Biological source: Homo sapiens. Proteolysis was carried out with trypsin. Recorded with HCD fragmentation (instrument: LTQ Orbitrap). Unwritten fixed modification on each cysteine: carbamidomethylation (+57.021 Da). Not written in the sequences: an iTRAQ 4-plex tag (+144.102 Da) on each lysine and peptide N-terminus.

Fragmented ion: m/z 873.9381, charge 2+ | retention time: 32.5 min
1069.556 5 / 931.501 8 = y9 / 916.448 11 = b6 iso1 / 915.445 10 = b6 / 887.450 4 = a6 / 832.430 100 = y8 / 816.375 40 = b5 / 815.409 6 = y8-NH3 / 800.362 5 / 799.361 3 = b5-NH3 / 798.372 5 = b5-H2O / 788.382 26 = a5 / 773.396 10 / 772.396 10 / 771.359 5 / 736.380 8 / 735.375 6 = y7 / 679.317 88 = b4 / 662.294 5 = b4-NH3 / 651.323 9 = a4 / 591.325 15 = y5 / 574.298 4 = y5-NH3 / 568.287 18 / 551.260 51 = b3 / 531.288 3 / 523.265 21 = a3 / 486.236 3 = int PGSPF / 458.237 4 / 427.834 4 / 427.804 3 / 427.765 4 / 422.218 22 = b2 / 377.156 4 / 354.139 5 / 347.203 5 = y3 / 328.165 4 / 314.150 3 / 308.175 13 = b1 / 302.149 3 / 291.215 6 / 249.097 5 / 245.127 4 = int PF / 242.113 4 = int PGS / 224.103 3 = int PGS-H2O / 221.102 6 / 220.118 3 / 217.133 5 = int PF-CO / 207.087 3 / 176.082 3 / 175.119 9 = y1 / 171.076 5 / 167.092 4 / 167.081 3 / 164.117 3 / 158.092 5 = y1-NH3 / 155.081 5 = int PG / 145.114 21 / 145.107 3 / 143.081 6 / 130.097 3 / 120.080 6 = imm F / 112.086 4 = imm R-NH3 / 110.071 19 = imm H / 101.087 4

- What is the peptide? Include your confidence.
  YNEQHVPGSPFTAR, 99%

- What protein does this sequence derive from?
  Filamin-A (FLNA, P21333), residues 1938 to 1951.

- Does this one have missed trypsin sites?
  Zero missed sites.

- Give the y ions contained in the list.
  y1, y3, y5, y7, y8 and y9.